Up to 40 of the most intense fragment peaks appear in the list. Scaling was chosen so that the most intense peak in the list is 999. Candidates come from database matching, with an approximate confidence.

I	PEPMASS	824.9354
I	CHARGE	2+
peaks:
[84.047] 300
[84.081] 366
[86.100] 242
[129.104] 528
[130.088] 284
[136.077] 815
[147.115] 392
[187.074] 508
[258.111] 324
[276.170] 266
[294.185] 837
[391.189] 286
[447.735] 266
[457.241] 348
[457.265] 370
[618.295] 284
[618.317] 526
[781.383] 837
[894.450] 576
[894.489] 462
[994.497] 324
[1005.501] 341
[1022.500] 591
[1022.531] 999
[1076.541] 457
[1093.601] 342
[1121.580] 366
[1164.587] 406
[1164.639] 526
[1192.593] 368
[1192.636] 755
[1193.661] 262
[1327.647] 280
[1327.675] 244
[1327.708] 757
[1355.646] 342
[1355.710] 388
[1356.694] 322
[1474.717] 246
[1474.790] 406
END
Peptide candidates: {"RSPYNYLQVAYFK": 0.99}
Modifications: none; Molecular formula: C79H113N19O20; Monoisotopic mass: 1647.8409 Da; Precursor error: +9.3 ppm; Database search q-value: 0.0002; Order taken from the database: R1-N5
Peak annotations: 84.081 Imm-K-NH3; 129.104 y1-H2O; 130.088 y1-NH3; 136.077 Imm-Y; 147.115 y1; 276.170 y2-H2O; 294.185 y2; 391.189 b6(2+); 447.735 b7(2+); 457.241 y3; 618.295 b5; 894.450 b7; 1022.500 b8; 1121.580 b9; 1192.593 b10; 1474.717 y12-H2O

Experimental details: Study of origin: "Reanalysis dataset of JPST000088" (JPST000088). The biological material was derived from Homo sapiens. Human dermal fibroblast proteome digested, analysed without prefractionation on a two-meter-long monolithic silica C18 capillary column coupled to a TripleTOF 5600; searched with ProteinPilot, X!Tandem and Comet at 1% FDR. Peptides were generated by digestion with trypsin. The spectra were recorded on TripleTOF 5600.